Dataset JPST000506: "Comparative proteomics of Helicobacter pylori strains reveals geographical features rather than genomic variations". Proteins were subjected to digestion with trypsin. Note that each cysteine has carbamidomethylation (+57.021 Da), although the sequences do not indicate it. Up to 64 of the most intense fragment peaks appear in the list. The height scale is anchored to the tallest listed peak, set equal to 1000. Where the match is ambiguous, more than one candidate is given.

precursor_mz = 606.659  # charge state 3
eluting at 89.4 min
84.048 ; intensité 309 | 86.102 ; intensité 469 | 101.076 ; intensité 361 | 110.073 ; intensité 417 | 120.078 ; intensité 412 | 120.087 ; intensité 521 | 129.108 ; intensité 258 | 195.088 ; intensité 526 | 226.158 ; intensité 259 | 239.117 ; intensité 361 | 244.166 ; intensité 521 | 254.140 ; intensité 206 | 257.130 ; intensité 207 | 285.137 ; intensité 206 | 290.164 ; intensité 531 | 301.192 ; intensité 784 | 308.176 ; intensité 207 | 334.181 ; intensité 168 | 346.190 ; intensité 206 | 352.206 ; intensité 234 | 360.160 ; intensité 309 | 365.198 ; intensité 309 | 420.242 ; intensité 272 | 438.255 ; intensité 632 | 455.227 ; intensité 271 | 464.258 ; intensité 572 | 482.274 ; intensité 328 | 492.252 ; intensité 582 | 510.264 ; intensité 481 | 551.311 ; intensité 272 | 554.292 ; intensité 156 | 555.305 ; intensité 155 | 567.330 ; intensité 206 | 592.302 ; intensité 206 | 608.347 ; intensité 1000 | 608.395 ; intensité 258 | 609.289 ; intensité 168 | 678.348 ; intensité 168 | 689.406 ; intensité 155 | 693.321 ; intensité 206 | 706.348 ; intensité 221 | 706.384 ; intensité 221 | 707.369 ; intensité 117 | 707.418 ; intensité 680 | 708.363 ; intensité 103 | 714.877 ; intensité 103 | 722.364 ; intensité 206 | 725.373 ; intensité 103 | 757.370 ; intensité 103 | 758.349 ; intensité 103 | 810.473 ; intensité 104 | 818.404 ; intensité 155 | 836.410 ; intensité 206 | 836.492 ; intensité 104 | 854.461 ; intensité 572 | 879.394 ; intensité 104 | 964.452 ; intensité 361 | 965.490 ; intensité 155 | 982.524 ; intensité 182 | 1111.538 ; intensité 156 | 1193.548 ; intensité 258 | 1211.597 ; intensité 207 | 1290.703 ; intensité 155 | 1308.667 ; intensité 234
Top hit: GTLTHPTQQFVGLHGPK
Estimated confidence: high, 90%
Also possible: n/a
Modifications: none
Formula: C82H128N24O23
Calculated mass: 1816.9584 Da
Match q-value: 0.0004
Measured neutral mass: 1816.955 Da
Fragment matches: y(6) 608.347; y(3) 301.192; y(7) 707.418; b(5)-18 492.252; y(2) 244.166; b(5) 510.264; imm(H) 110.073; imm(F) 120.078; b(8) 836.410; y(9) 982.524; b(10) 1111.538; b(8)-18 818.404; y(12)-18 1290.703; b(7) 708.363; y(13)-17^2 714.877